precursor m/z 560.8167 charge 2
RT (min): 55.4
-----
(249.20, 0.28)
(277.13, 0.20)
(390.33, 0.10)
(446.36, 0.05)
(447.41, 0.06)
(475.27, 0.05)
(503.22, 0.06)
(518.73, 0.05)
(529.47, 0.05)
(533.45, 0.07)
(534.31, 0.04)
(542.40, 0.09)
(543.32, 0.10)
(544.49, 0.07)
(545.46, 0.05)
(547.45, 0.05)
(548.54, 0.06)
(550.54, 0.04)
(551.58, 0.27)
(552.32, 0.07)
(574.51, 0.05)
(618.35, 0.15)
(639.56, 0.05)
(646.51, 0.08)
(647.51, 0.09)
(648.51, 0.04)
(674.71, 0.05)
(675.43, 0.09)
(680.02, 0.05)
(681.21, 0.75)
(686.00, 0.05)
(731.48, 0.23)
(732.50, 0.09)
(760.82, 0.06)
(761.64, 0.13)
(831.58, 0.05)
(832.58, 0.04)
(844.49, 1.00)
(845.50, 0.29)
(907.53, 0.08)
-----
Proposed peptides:
* YILLNDEIK (98%)
Molecular formula: C52H85N11O16
Calculated monoisotopic mass: 1119.6176 Da
Precursor error: +1.1 ppm
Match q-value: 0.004
Precursor neutral mass: 1119.619 Da
Residues the ladder does not order: Y1-I2, N5-K9
Fragment matches: y7 = 844.49, y7 M+1 = 845.50, a2 = 249.20, y6 = 731.48, b2 = 277.13, y5 = 618.35, b3 = 390.33, b4 = 503.22

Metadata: Biological source: Clostridioides difficile 050-P50-2011. The sample: material: cells (cytoplasmic proteome); genotype: wild type; treatment: low iron; dose: 0.2 µM iron; time: exponential growth phase; medium: Clostridium difficile minimal medium (CDMM). Digestion protease: trypsin. MS2 spectra: CID, acquired on LTQ Orbitrap Elite. Fragment masses are of low resolution, good to about 0.5 m/z.